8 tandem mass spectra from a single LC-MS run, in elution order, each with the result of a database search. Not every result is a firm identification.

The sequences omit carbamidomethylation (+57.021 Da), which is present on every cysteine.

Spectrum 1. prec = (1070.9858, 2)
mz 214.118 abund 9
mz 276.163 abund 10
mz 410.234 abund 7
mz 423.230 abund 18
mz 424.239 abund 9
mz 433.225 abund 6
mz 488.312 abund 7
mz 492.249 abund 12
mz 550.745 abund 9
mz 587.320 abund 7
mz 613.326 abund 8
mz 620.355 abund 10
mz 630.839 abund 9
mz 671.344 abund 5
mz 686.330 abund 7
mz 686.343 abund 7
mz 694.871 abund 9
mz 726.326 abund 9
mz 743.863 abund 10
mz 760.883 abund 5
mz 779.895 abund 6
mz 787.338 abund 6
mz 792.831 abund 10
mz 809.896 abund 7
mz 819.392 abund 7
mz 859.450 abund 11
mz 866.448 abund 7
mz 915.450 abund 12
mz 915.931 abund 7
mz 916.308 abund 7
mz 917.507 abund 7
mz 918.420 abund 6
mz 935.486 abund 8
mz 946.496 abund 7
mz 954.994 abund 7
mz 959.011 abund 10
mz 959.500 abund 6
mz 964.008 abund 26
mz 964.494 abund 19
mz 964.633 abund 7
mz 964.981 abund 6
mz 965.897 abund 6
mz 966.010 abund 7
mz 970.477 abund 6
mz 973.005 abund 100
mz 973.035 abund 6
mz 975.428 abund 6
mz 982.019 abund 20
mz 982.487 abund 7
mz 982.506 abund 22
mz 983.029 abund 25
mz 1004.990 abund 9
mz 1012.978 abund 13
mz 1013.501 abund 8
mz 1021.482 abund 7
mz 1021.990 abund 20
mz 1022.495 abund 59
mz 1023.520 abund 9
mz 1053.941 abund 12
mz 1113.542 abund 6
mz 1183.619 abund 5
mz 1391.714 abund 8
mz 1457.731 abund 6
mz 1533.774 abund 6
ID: NVLTEESVVRES(+79.97)KS(+79.97)FTR (moderate); else NVLTEES(+79.97)VVRESKS(+79.97)FTR (very low)
Too few site-determining ions to place the modification firmly.
Matched peaks (first sequence): {"y2": 276.163, "y3": 423.230, "y12^2": 792.831, "b2": 214.118, "b6": 686.330, "y4-H3PO4": 492.249, "y5-H3PO4": 620.355, "y6-H3PO4": 787.338, "y12-H3PO4^2": 743.863, "y15-H3PO4^2": 915.450, "y16-H3PO4^2": 964.981, "b4-H2O": 410.234, "b16-NH3^2": 975.428, "precursor-H3PO4^2": 1021.990}

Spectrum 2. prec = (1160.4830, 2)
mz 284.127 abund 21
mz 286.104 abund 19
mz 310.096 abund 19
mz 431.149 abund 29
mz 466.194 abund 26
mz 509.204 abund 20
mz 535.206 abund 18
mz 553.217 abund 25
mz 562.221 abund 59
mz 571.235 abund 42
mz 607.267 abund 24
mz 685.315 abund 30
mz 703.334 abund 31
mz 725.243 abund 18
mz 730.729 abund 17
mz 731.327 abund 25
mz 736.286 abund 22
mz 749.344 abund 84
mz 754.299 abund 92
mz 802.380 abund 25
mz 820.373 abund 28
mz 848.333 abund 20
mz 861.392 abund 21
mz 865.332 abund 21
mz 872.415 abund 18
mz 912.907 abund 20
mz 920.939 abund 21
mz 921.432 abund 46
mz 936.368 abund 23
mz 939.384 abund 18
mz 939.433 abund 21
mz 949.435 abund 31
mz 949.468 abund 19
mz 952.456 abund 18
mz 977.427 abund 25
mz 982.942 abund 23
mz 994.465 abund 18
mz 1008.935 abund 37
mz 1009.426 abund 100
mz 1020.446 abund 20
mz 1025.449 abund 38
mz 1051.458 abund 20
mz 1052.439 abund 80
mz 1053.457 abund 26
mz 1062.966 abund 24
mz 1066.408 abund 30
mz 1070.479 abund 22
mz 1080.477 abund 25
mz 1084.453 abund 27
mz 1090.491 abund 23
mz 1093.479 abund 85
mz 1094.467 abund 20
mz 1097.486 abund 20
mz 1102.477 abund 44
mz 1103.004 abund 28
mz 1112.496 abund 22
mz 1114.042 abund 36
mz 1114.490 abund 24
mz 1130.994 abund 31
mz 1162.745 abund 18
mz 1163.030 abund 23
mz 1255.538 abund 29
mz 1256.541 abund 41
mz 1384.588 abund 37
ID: ESSPTS(+79.97)PVAETEGTIM(+15.99)EESSR (moderate); else ESSPT(+79.97)SPVAETEGTIM(+15.99)EESSR (very low)
Too few site-determining ions to place the modification firmly.
Matched peaks (first sequence): {"y5": 607.267, "y6": 754.299, "y9": 1025.449, "y11": 1255.538, "y12": 1384.588, "y18^2": 1008.935, "y19^2": 1052.439, "b8": 865.332, "b9": 936.368, "y6-H2O": 736.286, "y10-CH4SO": 1090.491, "y19-CH4SO^2": 1020.446, "b3-H2O": 286.104, "b6-H3PO4": 571.235, "y11+i": 1256.541}

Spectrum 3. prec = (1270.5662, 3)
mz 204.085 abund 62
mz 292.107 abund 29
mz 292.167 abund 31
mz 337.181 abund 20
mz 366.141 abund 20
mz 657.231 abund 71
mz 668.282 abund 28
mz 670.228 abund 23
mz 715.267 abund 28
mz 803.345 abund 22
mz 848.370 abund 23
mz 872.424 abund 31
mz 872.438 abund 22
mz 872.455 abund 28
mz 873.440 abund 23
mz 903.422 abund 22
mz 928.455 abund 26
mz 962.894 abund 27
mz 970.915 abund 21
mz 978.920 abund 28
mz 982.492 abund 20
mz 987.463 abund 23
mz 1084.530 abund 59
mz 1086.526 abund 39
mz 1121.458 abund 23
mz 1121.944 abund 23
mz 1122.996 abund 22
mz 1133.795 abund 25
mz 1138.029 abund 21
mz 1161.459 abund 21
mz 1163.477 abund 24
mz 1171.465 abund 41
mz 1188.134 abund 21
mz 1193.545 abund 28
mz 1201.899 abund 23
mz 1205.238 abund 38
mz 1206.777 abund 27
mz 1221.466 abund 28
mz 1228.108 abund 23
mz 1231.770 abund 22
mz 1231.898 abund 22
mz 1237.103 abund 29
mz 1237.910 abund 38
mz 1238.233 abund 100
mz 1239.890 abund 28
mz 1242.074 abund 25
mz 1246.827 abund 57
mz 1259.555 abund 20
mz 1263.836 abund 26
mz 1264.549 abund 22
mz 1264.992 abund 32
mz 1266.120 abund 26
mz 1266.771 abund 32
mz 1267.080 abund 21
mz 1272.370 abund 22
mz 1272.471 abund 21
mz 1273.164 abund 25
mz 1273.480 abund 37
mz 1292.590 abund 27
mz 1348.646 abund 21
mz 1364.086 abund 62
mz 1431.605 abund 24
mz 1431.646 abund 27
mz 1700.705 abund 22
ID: KYTLENKEEGSLS(+79.97)DTEADAVS(+79.97)GQLPDPTTNPSAGK (very low); else KYTLENKEEGS(+79.97)LS(+79.97)DTEADAVSGQLPDPTTNPSAGK (very low); else KYT(+79.97)LENKEEGSLS(+79.97)DTEADAVSGQLPDPTTNPSAGK (very low); else KYTLENKEEGS(+79.97)LSDTEADAVS(+79.97)GQLPDPTTNPSAGK (very low)
Too few site-determining ions to place the modification firmly.
Matched peaks (first sequence): {"y9": 872.455, "y10": 987.463, "y11": 1084.530, "b2": 292.167, "y32-NH3^2": 1700.705, "precursor-H3PO4^3": 1237.910, "precursor-H2O^3": 1264.549}

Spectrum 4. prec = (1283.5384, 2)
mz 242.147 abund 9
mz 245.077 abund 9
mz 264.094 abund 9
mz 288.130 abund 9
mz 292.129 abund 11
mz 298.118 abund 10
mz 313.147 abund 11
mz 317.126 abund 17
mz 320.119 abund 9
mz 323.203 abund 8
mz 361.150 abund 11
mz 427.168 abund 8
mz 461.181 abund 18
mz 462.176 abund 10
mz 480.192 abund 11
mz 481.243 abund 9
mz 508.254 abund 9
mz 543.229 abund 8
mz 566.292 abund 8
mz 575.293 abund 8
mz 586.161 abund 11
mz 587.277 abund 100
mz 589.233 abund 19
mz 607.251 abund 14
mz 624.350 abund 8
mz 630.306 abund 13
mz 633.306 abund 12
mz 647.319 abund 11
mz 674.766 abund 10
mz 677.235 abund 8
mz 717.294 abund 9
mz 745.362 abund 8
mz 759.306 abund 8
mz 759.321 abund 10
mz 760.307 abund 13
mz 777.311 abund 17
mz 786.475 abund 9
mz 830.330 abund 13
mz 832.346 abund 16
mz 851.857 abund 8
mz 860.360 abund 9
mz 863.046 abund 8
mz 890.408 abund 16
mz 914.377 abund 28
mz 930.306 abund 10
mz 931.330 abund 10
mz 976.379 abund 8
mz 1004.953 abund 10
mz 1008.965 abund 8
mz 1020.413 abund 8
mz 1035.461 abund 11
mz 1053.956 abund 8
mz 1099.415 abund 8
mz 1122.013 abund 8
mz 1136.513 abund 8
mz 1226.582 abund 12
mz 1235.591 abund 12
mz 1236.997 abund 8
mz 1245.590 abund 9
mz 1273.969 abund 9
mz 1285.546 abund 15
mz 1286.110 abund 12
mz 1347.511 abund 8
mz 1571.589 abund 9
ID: EWYQSTIPQS(+79.97)PSPAPDDPEEGR (very low); else EWYQSTIPQSPS(+79.97)PAPDDPEEGR (very low)
Too few site-determining ions to place the modification firmly.
Matched peaks (first sequence): {"y5": 587.277, "y8": 914.377, "y13^2": 717.294, "b4": 607.251, "y19-H2O^2": 1035.461, "b2-H2O": 298.118, "b3-H2O": 461.181, "b4-H2O": 589.233, "b6-H2O": 777.311, "b7-H2O": 890.408, "a2": 288.130}

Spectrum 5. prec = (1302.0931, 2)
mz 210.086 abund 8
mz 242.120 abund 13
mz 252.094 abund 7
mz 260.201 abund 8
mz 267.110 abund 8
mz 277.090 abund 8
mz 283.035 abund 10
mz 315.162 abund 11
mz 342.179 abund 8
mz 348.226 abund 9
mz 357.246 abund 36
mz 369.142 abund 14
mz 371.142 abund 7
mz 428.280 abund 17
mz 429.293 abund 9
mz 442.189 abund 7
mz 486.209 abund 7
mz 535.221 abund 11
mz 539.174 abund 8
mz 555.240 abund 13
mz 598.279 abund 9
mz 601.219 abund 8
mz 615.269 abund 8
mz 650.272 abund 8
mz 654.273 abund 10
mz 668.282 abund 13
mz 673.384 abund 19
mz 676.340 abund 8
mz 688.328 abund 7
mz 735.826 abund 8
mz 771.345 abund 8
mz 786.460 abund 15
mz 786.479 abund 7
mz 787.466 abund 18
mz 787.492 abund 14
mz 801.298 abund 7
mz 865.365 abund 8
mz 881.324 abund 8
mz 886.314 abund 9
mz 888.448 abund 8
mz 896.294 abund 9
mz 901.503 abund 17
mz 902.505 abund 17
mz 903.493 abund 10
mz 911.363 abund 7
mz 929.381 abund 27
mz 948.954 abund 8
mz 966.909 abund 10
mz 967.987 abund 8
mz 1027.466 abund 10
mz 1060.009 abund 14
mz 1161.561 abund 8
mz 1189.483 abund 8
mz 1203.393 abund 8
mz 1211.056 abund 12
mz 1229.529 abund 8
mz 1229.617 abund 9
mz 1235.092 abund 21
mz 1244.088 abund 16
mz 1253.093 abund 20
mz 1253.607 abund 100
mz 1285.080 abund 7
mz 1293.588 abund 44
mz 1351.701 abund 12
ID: S(+79.97)PSDVSASESPQHDVVDLGSTAPLK (low); else SPSDVSASES(+79.97)PQHDVVDLGSTAPLK (very low)
Too few site-determining ions to place the modification firmly.
Matched peaks (first sequence): {"y2": 260.201, "y3": 357.246, "y4": 428.280, "y7": 673.384, "y8": 786.479, "y9": 901.503, "y13": 1351.701, "y17-NH3^2": 888.448, "y23-NH3^2": 1161.561, "b4-H3PO4": 369.142, "b6-H3PO4": 555.240, "b10-H3PO4": 929.381, "precursor-H3PO4^2": 1253.093, "precursor-NH3^2": 1293.588, "int(ESPQ)": 442.189, "int(PQHDVV)": 676.340, "y9+i": 902.505}

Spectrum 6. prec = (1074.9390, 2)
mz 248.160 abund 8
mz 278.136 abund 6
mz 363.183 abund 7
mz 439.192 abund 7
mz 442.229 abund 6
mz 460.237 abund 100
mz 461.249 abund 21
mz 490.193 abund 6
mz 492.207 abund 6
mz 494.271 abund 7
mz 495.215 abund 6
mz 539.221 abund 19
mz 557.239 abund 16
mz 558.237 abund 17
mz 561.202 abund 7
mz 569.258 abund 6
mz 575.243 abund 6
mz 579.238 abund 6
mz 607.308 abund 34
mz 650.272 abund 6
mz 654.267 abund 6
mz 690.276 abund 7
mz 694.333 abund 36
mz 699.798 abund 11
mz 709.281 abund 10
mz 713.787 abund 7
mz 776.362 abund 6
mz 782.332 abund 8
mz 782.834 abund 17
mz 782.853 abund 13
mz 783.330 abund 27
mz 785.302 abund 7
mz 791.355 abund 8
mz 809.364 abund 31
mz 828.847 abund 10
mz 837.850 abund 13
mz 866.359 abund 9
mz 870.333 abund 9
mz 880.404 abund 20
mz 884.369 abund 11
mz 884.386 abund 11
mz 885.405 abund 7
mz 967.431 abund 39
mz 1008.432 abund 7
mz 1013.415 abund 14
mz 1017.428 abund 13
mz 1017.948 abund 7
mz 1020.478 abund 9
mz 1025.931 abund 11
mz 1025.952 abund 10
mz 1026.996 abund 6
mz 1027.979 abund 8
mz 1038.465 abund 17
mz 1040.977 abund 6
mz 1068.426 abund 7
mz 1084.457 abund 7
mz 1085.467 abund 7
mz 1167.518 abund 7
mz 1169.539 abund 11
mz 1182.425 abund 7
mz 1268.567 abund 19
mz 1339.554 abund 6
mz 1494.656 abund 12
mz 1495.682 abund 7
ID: (-17.03)-QFTQS(+79.97)PETEASADSFPDTK (very high)
Matched peaks: {"y2": 248.160, "y3": 363.183, "y4": 460.237, "y5": 607.308, "y6": 694.333, "y7": 809.364, "y8": 880.404, "y9": 967.431, "y10": 1038.465, "y11": 1167.518, "y12": 1268.567, "y14": 1494.656, "b10": 1182.425, "y4-H2O": 442.229, "y7-H2O": 791.355, "y10-H2O": 1020.478, "y15-H3PO4^2": 782.332, "b5-H3PO4": 557.239, "b7-H3PO4": 783.330, "b8-H3PO4": 884.386, "b9-H3PO4": 1013.415, "b10-H3PO4": 1084.457, "precursor-H3PO4^2": 1025.952, "b10-H3PO4+i": 1085.467}

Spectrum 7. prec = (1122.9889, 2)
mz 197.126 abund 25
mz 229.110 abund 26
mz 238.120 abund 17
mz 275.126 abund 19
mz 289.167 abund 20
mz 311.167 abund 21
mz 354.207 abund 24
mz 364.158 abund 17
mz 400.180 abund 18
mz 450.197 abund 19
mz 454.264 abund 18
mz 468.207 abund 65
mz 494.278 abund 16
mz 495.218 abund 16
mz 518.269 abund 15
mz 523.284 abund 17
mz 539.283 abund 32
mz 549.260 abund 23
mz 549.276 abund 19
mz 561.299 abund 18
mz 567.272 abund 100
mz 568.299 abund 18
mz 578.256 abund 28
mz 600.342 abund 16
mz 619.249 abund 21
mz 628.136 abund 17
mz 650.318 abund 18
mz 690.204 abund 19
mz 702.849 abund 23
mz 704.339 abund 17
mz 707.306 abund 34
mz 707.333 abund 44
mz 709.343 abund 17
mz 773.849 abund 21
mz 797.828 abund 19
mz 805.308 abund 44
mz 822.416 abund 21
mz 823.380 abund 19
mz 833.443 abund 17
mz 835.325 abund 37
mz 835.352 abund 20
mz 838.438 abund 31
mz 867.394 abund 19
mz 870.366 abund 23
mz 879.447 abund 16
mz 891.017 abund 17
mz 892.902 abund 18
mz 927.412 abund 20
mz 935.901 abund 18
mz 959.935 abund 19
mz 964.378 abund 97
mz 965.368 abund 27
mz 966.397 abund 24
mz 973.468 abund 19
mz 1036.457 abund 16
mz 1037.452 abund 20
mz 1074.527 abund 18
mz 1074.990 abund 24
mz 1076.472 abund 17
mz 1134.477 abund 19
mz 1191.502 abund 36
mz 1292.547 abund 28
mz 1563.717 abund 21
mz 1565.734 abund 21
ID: QLS(+79.97)SSVTGLTNIEEENCQR (very low); else QLSS(+79.97)SVTGLTNIEEENCQR (very low); else QLSSS(+79.97)VTGLTNIEEENCQR (very low)
Too few site-determining ions to place the modification firmly.
Matched peaks (first sequence): {"y6": 835.325, "y7": 964.378, "y9": 1191.502, "y10": 1292.547, "y13": 1563.717, "y13-NH3^2": 773.849, "y14-NH3^2": 823.380, "b3-H3PO4": 311.167, "b10-H2O": 1036.457, "b10-NH3": 1037.452}

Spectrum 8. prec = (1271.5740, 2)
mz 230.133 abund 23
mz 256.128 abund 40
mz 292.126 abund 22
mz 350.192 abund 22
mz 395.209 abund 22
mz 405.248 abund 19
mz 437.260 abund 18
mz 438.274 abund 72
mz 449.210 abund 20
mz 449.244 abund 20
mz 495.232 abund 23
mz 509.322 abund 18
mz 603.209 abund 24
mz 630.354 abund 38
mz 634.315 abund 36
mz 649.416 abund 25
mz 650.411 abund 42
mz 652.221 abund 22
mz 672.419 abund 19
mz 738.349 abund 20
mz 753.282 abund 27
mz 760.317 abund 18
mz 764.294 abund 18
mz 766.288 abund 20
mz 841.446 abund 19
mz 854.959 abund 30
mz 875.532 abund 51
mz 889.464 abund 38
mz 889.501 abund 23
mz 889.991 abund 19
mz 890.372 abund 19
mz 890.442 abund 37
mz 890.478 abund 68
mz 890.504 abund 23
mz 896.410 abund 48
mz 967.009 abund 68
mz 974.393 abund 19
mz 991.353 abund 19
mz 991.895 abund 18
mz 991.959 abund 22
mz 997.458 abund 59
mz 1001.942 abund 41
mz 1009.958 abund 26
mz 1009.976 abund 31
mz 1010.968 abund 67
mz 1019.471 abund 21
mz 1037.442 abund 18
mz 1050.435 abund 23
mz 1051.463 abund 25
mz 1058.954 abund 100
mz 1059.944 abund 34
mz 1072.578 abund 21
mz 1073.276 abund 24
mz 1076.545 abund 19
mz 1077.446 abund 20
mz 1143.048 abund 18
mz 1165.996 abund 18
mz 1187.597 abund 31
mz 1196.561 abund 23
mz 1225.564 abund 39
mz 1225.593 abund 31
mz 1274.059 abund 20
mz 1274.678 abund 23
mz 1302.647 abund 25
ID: QPTVPAS(+79.97)GEELENITDFSSSPTR (low)
Matched peaks: {"y6": 634.315, "y8": 896.410, "y9": 997.458, "y19^2": 1058.954, "y19-H3PO4^2": 1009.976, "y19-NH3^2": 1050.435}

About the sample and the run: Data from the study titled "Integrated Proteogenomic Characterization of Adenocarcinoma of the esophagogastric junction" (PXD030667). The sample was obtained from Homo sapiens. Tissue ground in liquid nitrogen, Triton X-100 lysis, TCA precipitation, trypsin digestion; IMAC phosphopeptide enrichment for phosphoproteome; nanoElute nanoLC on 25 cm C18 column, timsTOF Pro in PASEF mode. Digestion enzyme: trypsin.